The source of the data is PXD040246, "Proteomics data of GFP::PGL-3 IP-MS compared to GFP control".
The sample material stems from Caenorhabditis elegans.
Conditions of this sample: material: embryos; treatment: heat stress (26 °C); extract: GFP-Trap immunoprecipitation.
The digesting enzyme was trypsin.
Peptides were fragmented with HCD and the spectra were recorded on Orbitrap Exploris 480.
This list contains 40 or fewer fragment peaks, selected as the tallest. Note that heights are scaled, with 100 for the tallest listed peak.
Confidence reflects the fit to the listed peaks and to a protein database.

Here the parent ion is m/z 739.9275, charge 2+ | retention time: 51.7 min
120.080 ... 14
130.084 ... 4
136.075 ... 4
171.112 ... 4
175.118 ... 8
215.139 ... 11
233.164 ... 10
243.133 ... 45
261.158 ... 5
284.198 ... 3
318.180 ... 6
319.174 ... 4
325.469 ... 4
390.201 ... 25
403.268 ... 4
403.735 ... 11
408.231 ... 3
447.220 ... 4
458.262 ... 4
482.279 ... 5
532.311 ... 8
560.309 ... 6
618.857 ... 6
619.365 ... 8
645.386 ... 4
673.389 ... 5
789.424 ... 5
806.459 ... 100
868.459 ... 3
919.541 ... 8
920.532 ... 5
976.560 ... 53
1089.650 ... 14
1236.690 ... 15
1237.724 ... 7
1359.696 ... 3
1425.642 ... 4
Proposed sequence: LEFLGLPNIHAVR (confidence 99%)
Calculated monoisotopic mass: 1477.8405 Da
Share of listed intensity explained: 84%
Bond coverage: 7 of 12
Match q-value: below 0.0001
Protein: Phosphatidylinositol-3,5-bisphosphate 3-phosphatase MTMR3 (mtm-3, Q22712)
Taxon: Caenorhabditis elegans
Precursor neutral mass: 1477.840 Da
Fragment matches: {"120.080": "imm. F", "171.112": "int. LG", "175.118": "y1", "215.139": "a2", "233.164": "int. FL-CO", "243.133": "b2", "261.158": "int. FL", "284.198": "int. LGL", "318.180": "int. FLG", "390.201": "b3", "403.735": "y7(2+)", "447.220": "int. EFLG", "482.279": "y4", "532.311": "a5", "560.309": "b5", "618.857": "y11(2+)", "619.365": "y11(2+) iso1", "673.389": "b6", "789.424": "y7-NH3", "806.459": "y7", "919.541": "y8", "976.560": "y9", "1089.650": "y10"}